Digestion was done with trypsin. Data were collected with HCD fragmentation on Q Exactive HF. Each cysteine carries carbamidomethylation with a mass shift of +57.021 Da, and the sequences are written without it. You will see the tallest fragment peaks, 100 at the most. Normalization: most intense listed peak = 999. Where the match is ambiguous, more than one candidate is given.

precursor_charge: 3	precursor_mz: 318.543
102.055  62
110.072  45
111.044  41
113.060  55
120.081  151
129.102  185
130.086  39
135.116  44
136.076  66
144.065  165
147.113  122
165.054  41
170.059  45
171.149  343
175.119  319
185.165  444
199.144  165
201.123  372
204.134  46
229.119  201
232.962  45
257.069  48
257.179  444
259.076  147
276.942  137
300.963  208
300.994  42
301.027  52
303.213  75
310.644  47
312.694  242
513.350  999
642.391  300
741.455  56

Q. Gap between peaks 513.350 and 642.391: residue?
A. The peaks are 129.041 apart, matching glutamate (E) with residue mass 129.043.

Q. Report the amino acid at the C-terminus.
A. Arginine, written R.

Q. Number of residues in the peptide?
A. It contains 8 residues.

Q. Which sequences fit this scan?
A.
* LVVEPIKR - very high

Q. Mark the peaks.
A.
  513.350 y4
  185.165 a2
  257.179 y4(2+)
  201.123 internal VE-CO
  171.149 internal VV-CO
  175.119 y1
  642.391 y5
  312.694 y5-H2O(2+)
  229.119 internal VE
  199.144 internal VV
  303.213 y2
  102.055 immonium E
  741.455 y6

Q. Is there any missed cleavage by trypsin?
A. 1 left uncut: after K7.

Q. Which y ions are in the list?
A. y1, y2, y4, y5 and y6.

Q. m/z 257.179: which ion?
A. Ion: y4(2+). m/z: 257.179. Corresponds to the last 4 residues (PIKR), charge 2+.

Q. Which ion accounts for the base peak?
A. m/z 513.350 represents y4, namely the last 4 residues (PIKR), charge 1+.